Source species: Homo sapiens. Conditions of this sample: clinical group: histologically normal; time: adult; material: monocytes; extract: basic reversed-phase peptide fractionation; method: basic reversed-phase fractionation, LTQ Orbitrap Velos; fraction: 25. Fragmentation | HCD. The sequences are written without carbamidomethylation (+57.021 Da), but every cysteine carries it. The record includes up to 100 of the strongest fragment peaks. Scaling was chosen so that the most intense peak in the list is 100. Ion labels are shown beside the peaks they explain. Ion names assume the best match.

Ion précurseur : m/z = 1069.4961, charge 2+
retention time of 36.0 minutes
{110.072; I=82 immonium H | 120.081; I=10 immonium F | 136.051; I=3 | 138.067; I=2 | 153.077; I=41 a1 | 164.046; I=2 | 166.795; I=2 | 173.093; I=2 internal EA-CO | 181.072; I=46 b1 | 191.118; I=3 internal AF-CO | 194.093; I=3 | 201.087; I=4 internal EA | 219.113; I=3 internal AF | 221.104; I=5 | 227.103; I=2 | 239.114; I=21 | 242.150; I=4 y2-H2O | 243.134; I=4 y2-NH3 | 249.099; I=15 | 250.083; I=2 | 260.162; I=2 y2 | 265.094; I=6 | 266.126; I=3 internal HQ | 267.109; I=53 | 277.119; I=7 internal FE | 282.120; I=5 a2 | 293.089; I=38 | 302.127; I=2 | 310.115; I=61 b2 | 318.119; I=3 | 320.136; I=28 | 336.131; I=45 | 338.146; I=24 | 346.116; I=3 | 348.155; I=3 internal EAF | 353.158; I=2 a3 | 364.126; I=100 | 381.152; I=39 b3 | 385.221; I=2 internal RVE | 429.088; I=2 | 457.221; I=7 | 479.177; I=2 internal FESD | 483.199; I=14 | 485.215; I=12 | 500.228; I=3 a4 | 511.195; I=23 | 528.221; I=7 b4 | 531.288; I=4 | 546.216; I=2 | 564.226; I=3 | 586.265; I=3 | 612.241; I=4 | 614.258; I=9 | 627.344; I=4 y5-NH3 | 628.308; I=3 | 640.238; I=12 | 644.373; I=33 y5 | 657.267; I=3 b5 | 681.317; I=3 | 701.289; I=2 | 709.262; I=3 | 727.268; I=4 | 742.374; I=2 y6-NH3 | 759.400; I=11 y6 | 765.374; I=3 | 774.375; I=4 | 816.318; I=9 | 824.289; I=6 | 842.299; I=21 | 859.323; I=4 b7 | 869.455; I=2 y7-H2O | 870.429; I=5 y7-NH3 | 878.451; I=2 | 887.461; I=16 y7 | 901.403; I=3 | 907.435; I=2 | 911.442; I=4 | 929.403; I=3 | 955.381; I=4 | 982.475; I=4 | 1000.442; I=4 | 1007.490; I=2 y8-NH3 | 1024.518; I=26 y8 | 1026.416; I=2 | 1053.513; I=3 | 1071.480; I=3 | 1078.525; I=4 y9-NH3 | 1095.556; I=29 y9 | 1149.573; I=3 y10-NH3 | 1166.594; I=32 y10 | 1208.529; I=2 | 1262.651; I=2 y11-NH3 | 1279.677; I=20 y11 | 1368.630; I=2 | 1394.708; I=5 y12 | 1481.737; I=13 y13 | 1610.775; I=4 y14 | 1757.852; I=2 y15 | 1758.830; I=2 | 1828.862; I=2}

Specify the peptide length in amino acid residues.
The peptide has 18 residues.

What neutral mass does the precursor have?
The expression (m/z − 1.00728) × 2 evaluates to 2136.978 Da.

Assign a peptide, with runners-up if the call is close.
[Carbamyl]-HEAFESDLAAHQDRVEQI, 0.99

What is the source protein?
Alpha-actinin-1 (ACTN1, P12814), residues 437 to 454; the same sequence is also encoded elsewhere (other genes: 2).

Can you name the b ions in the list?
b1, b2, b3, b4, b5 and b7.

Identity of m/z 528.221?
m/z 528.221 is labelled b4, which refers to the first 4 residues (HEAF), charge 1+.